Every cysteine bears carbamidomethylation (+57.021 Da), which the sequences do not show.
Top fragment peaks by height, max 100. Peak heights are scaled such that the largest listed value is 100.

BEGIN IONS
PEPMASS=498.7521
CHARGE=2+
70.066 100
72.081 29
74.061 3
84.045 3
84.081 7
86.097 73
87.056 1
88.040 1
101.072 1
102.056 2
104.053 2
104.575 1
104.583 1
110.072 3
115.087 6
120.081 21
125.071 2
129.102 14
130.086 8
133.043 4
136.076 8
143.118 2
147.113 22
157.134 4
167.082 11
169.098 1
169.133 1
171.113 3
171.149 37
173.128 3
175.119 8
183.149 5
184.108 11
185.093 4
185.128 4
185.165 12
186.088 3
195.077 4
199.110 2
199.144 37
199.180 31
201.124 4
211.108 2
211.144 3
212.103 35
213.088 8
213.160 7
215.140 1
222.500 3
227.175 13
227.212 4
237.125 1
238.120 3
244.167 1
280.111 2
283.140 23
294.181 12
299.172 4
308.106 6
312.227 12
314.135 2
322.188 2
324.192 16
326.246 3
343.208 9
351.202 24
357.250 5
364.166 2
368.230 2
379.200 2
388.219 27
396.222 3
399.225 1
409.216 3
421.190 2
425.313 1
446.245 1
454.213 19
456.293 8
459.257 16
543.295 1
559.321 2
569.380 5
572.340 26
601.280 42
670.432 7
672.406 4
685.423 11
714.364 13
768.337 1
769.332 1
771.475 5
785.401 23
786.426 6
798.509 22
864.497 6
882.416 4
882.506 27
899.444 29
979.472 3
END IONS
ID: PNAIFCFK [almost certain, 99%]
Calculated mass: 995.4899 Da
Error: -0.2 ppm
Explained intensity: 48%
Neutral mass: 995.490 Da
Peptide ends: one end was not made by the enzyme
Order not shown by the fragments: none
Assigned peaks: y1 at 147.113 | y2 at 294.181 | y3 at 454.213 | y4 at 601.280 | y5 at 714.364 | y6 at 785.401 | y7 at 899.444 | b2 at 212.103 | b3 at 283.140 | b4 at 396.222 | b5 at 543.295 | y1-H2O at 129.102 | y1-NH3 at 130.086 | y7-NH3 at 882.416 | b2-NH3 at 195.077 | b4-NH3 at 379.200 | a2 at 184.108 | a4 at 368.230 | AI-CO internal at 157.134 | AI internal at 185.128 | NA internal at 186.088 | FC-CO internal at 280.111 | NAI internal at 299.172 | FC internal at 308.106 | IFC internal at 421.190 | imm P at 70.066 | imm K-NH3 at 84.081 | imm L/I at 86.097 | imm N at 87.056 | imm F at 120.081 | imm C(cam) at 133.043

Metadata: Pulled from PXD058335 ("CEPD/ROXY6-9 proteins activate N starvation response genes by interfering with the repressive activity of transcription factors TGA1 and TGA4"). The sample under study is from Arabidopsis thaliana. The sample: strain: Col-0; material: root; treatment: biotin 150 µM, 1 h; extract: streptavidin pull-down of biotinylated proteins. The protease used was trypsin. The mass spectrometer used for acquisition was Q Exactive HF. The software merged each recognised isotope cluster into one peak at charge 1.